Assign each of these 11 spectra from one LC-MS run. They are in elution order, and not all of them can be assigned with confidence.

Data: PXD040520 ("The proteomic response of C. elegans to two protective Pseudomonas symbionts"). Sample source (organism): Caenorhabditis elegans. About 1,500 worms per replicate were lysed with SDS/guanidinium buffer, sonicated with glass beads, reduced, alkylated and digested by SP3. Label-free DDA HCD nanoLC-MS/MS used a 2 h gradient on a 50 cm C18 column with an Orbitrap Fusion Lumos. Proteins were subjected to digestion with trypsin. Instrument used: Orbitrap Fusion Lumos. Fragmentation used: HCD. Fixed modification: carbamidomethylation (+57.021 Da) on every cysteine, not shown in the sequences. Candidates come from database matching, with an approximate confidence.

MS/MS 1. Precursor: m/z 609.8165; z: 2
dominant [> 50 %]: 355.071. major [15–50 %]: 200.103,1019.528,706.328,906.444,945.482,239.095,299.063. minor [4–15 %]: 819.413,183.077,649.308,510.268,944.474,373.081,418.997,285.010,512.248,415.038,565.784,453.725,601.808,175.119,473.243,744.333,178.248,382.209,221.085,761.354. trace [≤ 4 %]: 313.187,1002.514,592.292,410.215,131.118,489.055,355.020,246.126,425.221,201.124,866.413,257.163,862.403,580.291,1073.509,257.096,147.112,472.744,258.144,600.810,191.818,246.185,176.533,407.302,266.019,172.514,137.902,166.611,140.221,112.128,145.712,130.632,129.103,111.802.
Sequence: AQLSLGHSYSR
Assignment confidence: confident
Assigned peaks: y1 = 175.119, b2-NH3 = 183.077, b2 = 200.103, int LS = 201.124, int SLG = 258.144, b3 = 313.187, b4-H2O = 382.209, y7++ = 410.215, y8++ = 453.725, y9++ = 510.268, y4 = 512.248, y10-NH3++ = 565.784, parent-H2O++ = 600.810, y5 = 649.308, y6 = 706.328, y7 = 819.413, y8 = 906.444, y9 = 1019.528

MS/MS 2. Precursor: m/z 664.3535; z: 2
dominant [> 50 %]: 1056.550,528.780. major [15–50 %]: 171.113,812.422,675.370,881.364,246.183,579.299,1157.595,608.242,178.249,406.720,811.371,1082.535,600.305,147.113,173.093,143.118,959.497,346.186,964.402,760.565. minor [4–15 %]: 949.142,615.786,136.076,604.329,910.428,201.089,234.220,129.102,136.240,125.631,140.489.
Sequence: AVTPFHATQEVK
Assignment confidence: confident
Assigned peaks: y1-H2O = 129.102, a2 = 143.118, y1 = 147.113, b2 = 171.113, int AT = 173.093, y2 = 246.183, y7++ = 406.720, y9++ = 528.780, y10++ = 579.299, y5 = 604.329, y6 = 675.370, y7 = 812.422, y8 = 959.497, y9 = 1056.550, b10 = 1082.535, y10 = 1157.595

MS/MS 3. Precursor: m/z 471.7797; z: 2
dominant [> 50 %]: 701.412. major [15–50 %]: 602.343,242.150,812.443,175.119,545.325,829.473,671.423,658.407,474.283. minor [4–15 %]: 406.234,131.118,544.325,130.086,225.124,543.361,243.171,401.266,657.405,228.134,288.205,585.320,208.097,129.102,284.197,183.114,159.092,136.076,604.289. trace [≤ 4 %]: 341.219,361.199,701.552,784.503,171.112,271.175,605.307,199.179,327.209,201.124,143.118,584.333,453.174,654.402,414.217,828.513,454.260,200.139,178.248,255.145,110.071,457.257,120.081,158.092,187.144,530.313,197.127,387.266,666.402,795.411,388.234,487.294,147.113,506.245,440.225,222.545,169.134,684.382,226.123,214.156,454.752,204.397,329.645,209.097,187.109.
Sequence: LQVQWIR
Assignment confidence: confident
Assigned peaks: y1-NH3 = 158.092, imm W = 159.092, y1 = 175.119, int QV-CO = 200.139, a2 = 214.156, b2-NH3 = 225.124, int QV = 228.134, b2 = 242.150, y2-NH3 = 271.175, y2 = 288.205, b3 = 341.219, int VQW = 414.217, y3-NH3 = 457.257, y3 = 474.283, y4-H2O = 584.333, y4-NH3 = 585.320, y4 = 602.343, y5-NH3 = 684.382, y5 = 701.412, y6-NH3 = 812.443, y6 = 829.473
Probable second peptide in the scan: LGIIGVVNR/2 at m/z 470.80, with b2 = 171.112, b3 = 284.197, y3 = 388.234, y5 = 544.325, y6 = 657.405

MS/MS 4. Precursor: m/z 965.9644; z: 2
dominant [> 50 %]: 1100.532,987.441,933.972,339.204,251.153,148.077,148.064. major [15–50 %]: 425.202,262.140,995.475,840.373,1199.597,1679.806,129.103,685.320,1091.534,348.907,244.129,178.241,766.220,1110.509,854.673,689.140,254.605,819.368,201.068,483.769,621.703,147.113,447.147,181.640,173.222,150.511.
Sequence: DKLNNM[+15.9949]VLFDQATYDK
Assignment confidence: confident
Assigned peaks: y1-H2O = 129.103, y1 = 147.113, b2 = 244.129, y2 = 262.140, b3-H2O = 339.204, y3 = 425.202, y7 = 840.373, y8 = 987.441, y9 = 1100.532, y10 = 1199.597

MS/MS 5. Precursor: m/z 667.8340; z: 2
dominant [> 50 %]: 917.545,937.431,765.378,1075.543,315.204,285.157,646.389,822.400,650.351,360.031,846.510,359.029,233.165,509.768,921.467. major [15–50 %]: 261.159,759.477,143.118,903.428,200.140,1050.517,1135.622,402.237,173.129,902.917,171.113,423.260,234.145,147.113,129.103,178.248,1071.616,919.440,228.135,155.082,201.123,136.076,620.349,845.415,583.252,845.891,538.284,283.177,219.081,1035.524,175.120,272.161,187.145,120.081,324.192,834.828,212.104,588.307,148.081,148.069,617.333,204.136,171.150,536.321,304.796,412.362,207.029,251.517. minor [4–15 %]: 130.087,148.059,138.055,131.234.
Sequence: GLNLDGSFESPAK
Assignment confidence: confident
Assigned peaks: imm F = 120.081, y1-H2O = 129.103, y1-NH3 = 130.087, a2 = 143.118, y1 = 147.113, b2 = 171.113, y2-H2O = 200.140, y2-NH3 = 201.123, b3 = 285.157, y3 = 315.204, y4 = 402.237, y7 = 765.378, y8 = 822.400, y9 = 937.431, y10 = 1050.517

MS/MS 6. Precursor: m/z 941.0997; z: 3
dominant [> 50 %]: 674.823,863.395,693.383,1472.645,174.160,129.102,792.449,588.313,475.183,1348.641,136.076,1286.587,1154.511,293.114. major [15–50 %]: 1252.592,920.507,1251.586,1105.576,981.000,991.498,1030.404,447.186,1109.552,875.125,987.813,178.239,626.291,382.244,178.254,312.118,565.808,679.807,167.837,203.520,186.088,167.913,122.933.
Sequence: [-17.0265]-QAEYEAADARDQANEANAQVSSLTSAK
Assignment confidence: probable
Assigned peaks: y1-H2O = 129.102, imm Y = 136.076, b3 = 312.118, a4 = 447.186, b4 = 475.183, y7 = 693.383, y8 = 792.449, y9 = 920.507, y19++ = 981.000, y11 = 1105.576, y22++ = 1109.552

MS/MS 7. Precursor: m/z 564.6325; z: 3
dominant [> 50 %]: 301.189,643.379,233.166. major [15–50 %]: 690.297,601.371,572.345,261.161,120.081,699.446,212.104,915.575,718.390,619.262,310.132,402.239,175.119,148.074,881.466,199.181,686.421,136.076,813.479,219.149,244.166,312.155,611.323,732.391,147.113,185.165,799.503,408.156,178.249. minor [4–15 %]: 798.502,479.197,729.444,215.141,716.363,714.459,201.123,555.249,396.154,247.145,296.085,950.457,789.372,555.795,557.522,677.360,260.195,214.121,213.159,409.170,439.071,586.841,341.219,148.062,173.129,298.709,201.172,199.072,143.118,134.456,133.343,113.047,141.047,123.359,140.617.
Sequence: IFPNPYM[+15.9949]AVAGLTPGK
Assignment confidence: confident
Assigned peaks: imm F = 120.081, imm Y = 136.076, y1 = 147.113, a2 = 233.166, b2 = 261.161, y3 = 301.189, int VAGL = 341.219, y4 = 402.239, int PYM[+15.9949]A = 479.197, y6 = 572.345, int PNPYM[+15.9949] = 619.262, y7 = 643.379, int PNPYM[+15.9949]A = 690.297, y14++ = 716.363, y9 = 813.479, b8 = 950.457

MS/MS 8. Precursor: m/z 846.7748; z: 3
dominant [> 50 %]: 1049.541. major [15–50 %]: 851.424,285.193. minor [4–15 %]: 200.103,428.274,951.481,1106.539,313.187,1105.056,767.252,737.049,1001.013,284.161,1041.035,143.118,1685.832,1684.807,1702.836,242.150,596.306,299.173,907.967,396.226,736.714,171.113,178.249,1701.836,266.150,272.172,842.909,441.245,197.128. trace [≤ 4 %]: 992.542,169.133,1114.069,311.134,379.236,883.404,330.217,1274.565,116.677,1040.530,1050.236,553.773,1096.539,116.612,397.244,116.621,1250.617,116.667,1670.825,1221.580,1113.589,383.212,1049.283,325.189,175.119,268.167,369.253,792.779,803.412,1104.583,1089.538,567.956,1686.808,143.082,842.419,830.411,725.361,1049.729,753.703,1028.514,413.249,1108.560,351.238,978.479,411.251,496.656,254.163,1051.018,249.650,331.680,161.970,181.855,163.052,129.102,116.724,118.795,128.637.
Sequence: AAGLQPVSIPGNLVDEFWTDRPR
Assignment confidence: confident
Assigned peaks: b2 = 143.082, int GL-CO = 143.118, int PV-CO = 169.133, int GL = 171.113, y1 = 175.119, int PV = 197.128, b3 = 200.103, int LQ = 242.150, y2-H2O = 254.163, int PVS-H2O = 266.150, int IPG = 268.167, y2 = 272.172, int PVS = 284.161, a4 = 285.193, int GLQ = 299.173, b4 = 313.187, int QPV = 325.189, int GLQP = 396.226, int PVSI = 397.244, y3-NH3 = 411.251, a5 = 413.249, y3 = 428.274, b5 = 441.245, y8++ = 553.773, int PGNLVD = 596.306, y14-H2O++ = 842.419, y14-NH3++ = 842.909, y14++ = 851.424, y15++ = 907.967, y16++ = 951.481, y17++ = 1001.013, y18-H2O++ = 1040.530, y18-NH3++ = 1041.035, y18++ = 1049.541, y19-NH3++ = 1105.056, y8 = 1106.539, y14-NH3 = 1684.807, y14 = 1701.836, y14 isotope = 1702.836

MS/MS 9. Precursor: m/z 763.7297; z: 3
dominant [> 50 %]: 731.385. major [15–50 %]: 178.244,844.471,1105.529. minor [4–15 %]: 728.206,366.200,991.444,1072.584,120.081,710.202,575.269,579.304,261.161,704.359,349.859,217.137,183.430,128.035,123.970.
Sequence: FLGETDAEQLLEVLPQSFPR
Assignment confidence: probable
Assigned peaks: imm F = 120.081, b2 = 261.161, y6++ = 366.200, y6 = 731.385, y7 = 844.471, b9 = 991.444, y9 = 1072.584

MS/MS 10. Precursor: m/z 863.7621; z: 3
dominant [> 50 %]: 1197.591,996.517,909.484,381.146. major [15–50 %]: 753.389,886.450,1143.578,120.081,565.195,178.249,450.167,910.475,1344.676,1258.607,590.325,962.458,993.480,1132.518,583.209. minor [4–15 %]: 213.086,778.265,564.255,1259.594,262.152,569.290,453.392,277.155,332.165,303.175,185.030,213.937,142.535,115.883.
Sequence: TMLAM[+15.9949]PETALGLFPDVGGSYFLSR
Assignment confidence: possible
Next best: TM[+15.9949]LAMPETALGLFPDVGGSYFLSR [unlikely]
Assigned peaks, assuming the first: imm F = 120.081, y2 = 262.152, int LAM[+15.9949] = 332.165, b5 = 564.255, y8 = 886.450, b11 = 1132.518, y11 = 1197.591, y12 = 1344.676

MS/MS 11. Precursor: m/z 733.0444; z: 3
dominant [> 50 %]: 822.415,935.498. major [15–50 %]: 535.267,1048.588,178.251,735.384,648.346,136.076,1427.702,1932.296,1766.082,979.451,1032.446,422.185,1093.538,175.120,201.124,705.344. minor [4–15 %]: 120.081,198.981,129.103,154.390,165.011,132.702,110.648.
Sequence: GSDTFDTLAAAVILSSLICSR
Assignment confidence: probable
Assigned peaks: imm F = 120.081, y1 = 175.120, int LS = 201.124, y3 = 422.185, y4 = 535.267, y5 = 648.346, y6 = 735.384, y7 = 822.415, y8 = 935.498, b10 = 979.451, y9 = 1048.588